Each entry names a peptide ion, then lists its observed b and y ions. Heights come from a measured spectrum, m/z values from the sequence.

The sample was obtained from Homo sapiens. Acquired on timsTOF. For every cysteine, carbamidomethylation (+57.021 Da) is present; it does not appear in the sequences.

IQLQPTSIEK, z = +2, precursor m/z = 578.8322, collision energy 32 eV
147.113/9 y1
242.150/34 b2
276.155/36 y2
355.234/49 b3
389.239/32 y3
476.271/21 y4
483.293/17 b4
577.319/33 y5
580.345/42 b5
674.372/100 y6
802.430/31 y7
915.515/77 y8
1010.552/15 b9
1043.573/20 y9

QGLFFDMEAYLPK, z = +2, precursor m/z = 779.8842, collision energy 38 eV
244.166/80 y2
299.171/79 b3
357.250/94 y3
446.240/46 b4
520.313/64 y4
591.350/70 y5
720.393/100 y6
851.433/53 y7
966.460/80 y8
1039.455/45 b9
1113.529/69 y9
1202.519/85 b10
1260.597/61 y10

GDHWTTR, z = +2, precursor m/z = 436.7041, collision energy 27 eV
310.115/26 b3
377.214/43 y3
496.194/5 b4
563.294/100 y4
597.242/7 b5
698.289/6 b6
700.353/14 y5

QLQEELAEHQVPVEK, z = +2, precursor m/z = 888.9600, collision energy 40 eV
276.155/65 y2
472.277/31 y4
499.251/43 b4
571.345/100 y5
628.294/72 b5
699.404/37 y6
741.378/40 b6
812.415/25 b7
836.462/89 y7
941.457/31 b8
1036.542/23 y9
1078.516/40 b9
1149.626/31 y10
1206.575/80 b10
1278.669/36 y11
1305.643/43 b11
1501.765/34 b13
1630.807/23 b14

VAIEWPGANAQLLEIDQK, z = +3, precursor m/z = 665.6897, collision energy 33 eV
390.198/44 y3
413.239/59 b4
503.282/41 y4
529.298/60 y9++
599.319/27 b5
632.325/57 y5
696.372/45 b6
698.875/40 y13++
745.409/100 y6
791.915/63 y14++
824.430/46 b8
858.493/31 y7
986.552/62 y8
1009.510/30 b10
1057.589/53 y9

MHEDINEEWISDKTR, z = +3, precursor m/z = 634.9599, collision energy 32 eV
269.107/37 b2
360.206/62 y6++
398.149/43 b3
404.262/19 y3
435.177/100 b7++
513.176/50 b4
606.321/23 y5
639.310/33 y10++
649.280/46 b10++
719.405/33 y6
740.303/41 b6
753.365/18 y12++
869.346/18 b7
886.416/42 y14++
905.484/41 y7
998.388/22 b8
1184.468/36 b9

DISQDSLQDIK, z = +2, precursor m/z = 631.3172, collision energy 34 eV
229.118/21 b2
260.197/56 y2
316.150/44 b3
375.224/28 y3
444.209/43 b4
503.282/83 y4
559.236/42 b5
616.366/64 y5
646.268/52 b6
703.398/92 y6
759.352/38 b7
818.425/100 y7
887.411/23 b8
946.484/34 y8
1002.437/23 b9
1033.516/81 y9

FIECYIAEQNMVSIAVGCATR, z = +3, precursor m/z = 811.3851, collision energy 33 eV
261.160/21 b2
332.166/24 y6++
347.204/7 y3
390.202/36 b3
424.226/28 y8++
467.742/37 y9++
507.234/69 y4
517.277/28 y10++
550.233/35 b4
564.256/100 y5
639.818/14 y12++
663.324/19 y6
713.296/26 b5
734.361/58 y7
803.887/24 y15++
826.380/33 b6
847.445/36 y8
860.429/22 y16++
897.417/30 b7
934.477/49 y9
941.961/9 y17++
1026.460/16 b8
1033.546/17 y10
1154.519/11 b9
1164.586/11 y11
1268.562/21 b10
1278.629/16 y12
1399.602/7 b11
1498.671/9 b12

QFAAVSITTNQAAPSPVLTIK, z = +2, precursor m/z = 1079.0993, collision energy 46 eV
276.134/19 b2
418.208/48 b4
517.277/100 b5
604.309/61 b6
717.393/32 b7
854.535/29 y8
925.572/40 y9
996.609/24 y10
1232.627/13 b12
1238.710/34 y12
1303.664/19 b13
1640.922/15 y16

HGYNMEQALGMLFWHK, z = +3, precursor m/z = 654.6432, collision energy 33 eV
366.642/100 b6++
430.671/51 b7++
431.226/82 y6++
459.736/96 y7++
466.190/48 b8++
470.251/32 y3
472.194/92 b4
516.278/65 y8++
551.243/63 b10++
603.234/75 b5
615.826/86 y10++
617.319/57 y4
673.305/44 b12++
730.404/46 y5
732.277/91 b6
839.879/59 b14++
860.336/46 b7
861.444/45 y6
908.408/34 b15++
918.465/20 y7
931.373/26 b8
1031.550/22 y8
1101.478/34 b10
1102.587/15 y9
1230.645/27 y10
1492.671/13 b13

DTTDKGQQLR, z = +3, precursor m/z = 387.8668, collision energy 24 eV
365.222/75 y6++
416.262/40 y3
422.735/90 y7++
473.259/89 y8++
544.320/26 y4
601.342/37 y5
618.273/21 b6
729.437/20 y6
844.464/100 y7

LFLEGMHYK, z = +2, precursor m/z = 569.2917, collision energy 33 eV
261.160/42 b2
310.176/29 y2
447.235/28 y3
503.286/20 b4
560.308/31 b5
578.276/12 y4
635.297/41 y5
764.340/100 y6
828.407/18 b7
877.424/83 y7
991.471/14 b8
1024.492/31 y8